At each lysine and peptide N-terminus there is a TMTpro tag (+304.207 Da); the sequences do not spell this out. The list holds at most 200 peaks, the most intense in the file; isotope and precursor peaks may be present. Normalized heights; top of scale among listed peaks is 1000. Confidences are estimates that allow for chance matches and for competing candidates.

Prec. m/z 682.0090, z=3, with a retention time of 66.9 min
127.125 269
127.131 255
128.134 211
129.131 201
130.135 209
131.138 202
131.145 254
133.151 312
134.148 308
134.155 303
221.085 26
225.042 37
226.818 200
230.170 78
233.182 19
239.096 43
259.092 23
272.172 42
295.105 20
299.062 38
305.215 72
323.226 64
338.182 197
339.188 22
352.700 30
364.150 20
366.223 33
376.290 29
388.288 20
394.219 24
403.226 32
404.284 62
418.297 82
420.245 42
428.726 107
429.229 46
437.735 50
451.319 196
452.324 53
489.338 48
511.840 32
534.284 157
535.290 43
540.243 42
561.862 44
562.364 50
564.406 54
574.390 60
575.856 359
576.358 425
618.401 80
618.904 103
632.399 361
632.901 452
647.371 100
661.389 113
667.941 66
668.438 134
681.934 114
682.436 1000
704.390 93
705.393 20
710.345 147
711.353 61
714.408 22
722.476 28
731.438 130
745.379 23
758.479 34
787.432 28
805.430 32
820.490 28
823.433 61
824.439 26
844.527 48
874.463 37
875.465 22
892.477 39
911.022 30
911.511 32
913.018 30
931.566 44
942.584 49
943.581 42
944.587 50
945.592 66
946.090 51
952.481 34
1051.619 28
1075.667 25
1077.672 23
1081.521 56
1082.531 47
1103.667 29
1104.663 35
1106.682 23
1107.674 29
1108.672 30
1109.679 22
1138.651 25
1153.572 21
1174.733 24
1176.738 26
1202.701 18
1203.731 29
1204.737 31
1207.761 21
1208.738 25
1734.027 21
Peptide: DNIGTSAEELGLSDYR
Assignment confidence: 99%
Next best: none
Elemental formula: C80[13C]7H139N21[15N]2O33
Matched intensity: 39%
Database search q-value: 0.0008
Specificity: one end was not made by the enzyme
Order taken from the database: G11-L12, S13-D14, Y15-R16
Peak annotations:
  127.125 reporter
  127.131 reporter
  128.134 reporter
  129.131 reporter
  130.135 reporter
  131.138 reporter
  131.145 reporter
  133.151 reporter
  134.148 reporter
  134.155 reporter
  305.215 intact tag
  338.182 y(2)
  339.188 y(2) isotope
  420.245 b(1)
  534.284 b(2)
  535.290 b(2) isotope
  540.243 y(4)
  647.371 b(3)
  704.390 b(4)
  705.393 b(4) isotope
  710.345 y(6)
  711.353 y(6) isotope
  787.432 b(5)-H2O
  805.430 b(5)
  823.433 y(7)
  824.439 y(7) isotope
  874.463 b(6)-H2O
  875.465 b(6)-H2O isotope
  892.477 b(6)
  952.481 y(8)
  1081.521 y(9)
  1082.531 y(9) isotope

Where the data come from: Digestion was done with trypsin. The mass spectrometer was Orbitrap Fusion Lumos.